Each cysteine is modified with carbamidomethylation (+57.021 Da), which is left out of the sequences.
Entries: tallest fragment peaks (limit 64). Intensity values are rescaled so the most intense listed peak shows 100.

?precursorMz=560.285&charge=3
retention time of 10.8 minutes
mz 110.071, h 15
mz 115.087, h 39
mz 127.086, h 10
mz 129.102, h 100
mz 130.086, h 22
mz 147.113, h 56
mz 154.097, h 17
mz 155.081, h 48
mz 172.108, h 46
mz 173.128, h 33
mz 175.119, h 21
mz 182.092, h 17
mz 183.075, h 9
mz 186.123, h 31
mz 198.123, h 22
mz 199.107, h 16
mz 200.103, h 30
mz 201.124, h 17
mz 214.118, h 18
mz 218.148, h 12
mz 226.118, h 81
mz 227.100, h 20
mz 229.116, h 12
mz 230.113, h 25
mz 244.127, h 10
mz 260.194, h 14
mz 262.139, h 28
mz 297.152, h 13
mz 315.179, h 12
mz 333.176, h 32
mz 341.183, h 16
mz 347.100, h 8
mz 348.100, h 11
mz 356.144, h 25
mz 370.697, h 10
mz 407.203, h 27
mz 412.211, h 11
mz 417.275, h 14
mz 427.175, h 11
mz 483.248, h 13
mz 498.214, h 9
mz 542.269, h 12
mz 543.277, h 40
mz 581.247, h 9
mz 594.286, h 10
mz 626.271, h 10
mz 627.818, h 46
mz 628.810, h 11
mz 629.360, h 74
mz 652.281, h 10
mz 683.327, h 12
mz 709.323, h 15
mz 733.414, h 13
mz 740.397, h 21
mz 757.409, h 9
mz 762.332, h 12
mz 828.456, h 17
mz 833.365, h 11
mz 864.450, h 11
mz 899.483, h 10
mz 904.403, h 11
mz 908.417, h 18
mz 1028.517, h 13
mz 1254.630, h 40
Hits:
- QAPQPEEAAQPDKAAK (confidence 99%)
Monoisotopic mass: 1677.8322 Da
Intensity explained: 51%
Residues whose order the peaks leave open: Q1-A2, P5-E6, P11-D12, K13-A14
Ion assignments: {"y1-18": 129.102, "y1-17": 130.086, "y1": 147.113, "a2": 172.108, "b2-18": 182.092, "b2-17": 183.075, "b2": 200.103, "y2-17": 201.124, "y2": 218.148, "b3": 297.152, "y6^2": 315.179, "internal PEE": 356.144, "y7-17^2": 370.697, "b4-18": 407.203, "y4": 417.275, "internal PDKAA": 483.248, "internal PEEAA": 498.214, "internal PQPEE": 581.247, "internal PEEAAQ": 626.271, "y12^2": 627.818, "y6": 629.360, "y13-17^2": 683.327, "y7-17": 740.397, "y7": 757.409, "b7-18": 762.332, "y8": 828.456, "b8-18": 833.365, "y9": 899.483, "b9-18": 904.403, "y10": 1028.517, "y12": 1254.630}

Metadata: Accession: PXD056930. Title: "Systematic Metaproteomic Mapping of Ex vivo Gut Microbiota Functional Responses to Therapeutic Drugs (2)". Experimental condition: organism: human gut metagenome; material: feces (ex vivo cultured gut microbiota). Digest: trypsin. The instrument in this experiment was Orbitrap Exploris 480; ions were fragmented by HCD.